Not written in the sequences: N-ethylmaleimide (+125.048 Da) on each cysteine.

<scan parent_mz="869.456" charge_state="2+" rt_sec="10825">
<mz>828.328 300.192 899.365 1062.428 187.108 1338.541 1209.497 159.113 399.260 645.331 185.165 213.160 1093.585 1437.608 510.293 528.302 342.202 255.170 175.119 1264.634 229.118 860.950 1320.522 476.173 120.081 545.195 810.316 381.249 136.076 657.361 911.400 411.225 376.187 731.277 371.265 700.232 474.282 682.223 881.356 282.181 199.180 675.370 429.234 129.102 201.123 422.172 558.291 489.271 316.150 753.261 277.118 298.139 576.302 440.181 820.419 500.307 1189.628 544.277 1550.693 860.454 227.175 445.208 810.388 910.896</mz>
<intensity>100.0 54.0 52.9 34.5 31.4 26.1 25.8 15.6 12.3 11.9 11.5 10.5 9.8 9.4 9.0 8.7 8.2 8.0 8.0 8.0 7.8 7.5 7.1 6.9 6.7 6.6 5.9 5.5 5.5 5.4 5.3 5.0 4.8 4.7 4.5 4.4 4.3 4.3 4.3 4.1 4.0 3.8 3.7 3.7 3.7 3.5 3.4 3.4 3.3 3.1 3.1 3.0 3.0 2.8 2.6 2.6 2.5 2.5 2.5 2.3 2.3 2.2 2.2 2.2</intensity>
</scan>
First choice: FGIRPFFIDVNQER (prob. 0.60) / other (prob. 0.40)
Precursor neutral mass: 1736.897 Da
Annotation:
* 120.081 = immonium F
* 175.119 = y1
* 474.282 = b4
* 645.331 = y5
* 860.454 = precursor-H2O++
* 860.950 = precursor-NH3++
* 1093.585 = b9
* 1264.634 = y10

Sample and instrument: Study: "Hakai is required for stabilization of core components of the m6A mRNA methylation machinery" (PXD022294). Sample organism: Drosophila melanogaster. Conditions of this sample: strain: S2R+; material: cells; genotype: control knockdown (lacZ dsRNA). enzyme=trypsin. Instrument and fragmentation method: Q Exactive Plus, HCD.